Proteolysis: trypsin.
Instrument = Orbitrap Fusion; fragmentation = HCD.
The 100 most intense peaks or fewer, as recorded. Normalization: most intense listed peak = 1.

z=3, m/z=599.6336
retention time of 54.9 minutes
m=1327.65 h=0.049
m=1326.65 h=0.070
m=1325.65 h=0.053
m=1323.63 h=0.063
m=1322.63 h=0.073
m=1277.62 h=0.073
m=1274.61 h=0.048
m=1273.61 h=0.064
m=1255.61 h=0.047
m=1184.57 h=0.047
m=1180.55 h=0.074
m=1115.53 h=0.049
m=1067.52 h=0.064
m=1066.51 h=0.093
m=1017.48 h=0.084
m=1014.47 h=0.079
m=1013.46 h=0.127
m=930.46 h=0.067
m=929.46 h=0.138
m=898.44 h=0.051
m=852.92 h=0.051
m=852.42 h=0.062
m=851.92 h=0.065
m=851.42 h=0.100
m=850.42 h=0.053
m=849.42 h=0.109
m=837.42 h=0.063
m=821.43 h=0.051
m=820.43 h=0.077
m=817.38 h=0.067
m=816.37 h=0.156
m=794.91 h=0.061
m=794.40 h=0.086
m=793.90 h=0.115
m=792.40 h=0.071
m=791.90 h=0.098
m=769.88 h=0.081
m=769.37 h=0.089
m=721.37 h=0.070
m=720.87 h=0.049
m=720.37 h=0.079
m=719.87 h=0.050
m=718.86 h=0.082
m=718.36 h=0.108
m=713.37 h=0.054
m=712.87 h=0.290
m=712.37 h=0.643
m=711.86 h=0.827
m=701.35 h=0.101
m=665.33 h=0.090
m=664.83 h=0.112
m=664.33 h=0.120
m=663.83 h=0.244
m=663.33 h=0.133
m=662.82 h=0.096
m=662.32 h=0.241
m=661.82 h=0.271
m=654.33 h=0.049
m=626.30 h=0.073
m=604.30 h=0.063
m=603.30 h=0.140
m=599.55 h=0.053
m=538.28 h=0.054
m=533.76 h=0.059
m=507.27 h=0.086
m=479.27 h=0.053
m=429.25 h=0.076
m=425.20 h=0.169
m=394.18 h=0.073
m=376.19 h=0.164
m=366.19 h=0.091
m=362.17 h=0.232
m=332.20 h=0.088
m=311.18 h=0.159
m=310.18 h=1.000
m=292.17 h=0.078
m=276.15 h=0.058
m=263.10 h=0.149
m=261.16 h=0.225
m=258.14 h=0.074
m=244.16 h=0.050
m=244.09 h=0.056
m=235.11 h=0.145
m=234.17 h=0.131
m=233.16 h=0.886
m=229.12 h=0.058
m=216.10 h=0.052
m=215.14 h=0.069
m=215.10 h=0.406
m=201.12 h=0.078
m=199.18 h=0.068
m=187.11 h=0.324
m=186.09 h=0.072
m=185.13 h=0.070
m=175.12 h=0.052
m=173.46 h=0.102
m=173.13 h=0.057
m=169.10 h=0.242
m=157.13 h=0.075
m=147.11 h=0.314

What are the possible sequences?
VDFIAANHIDYIDYK
Chance of being right: 0.99

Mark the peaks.
ion	m/z
y1+	147.11
a2+	187.11
b2+	215.10
y2-H2O+	292.17
y2+	310.18
y2+ 13C	311.18
internal FIA	332.20
b3+	362.17
internal AANH	394.18
y3+	425.20
y8++	533.76
y4+	538.28
y10++	626.30
y11++	661.82
y11++ 13C	662.32
y11++ 13C2	662.82
y11++ 13C3	663.33
y5+	701.35
y12++	718.36
y12++ 13C	718.86
y13++	791.90
y13++ 13C	792.40
y6+	816.37
y6+ 13C	817.38
y14++	849.42
y7+	929.46
y7+ 13C	930.46
y8+	1066.51
y8+ 13C	1067.52
y9+	1180.55
y11+	1322.63
y11+ 13C	1323.63
Probable co-eluting peptide: FLDPPLHEFVPTEEK, charge 3, m/z 599.97; its peaks: b2+ 261.16, y2+ 276.15, b3+ 376.19, y5+ 603.30, b7+ 820.43, y9+ 1115.53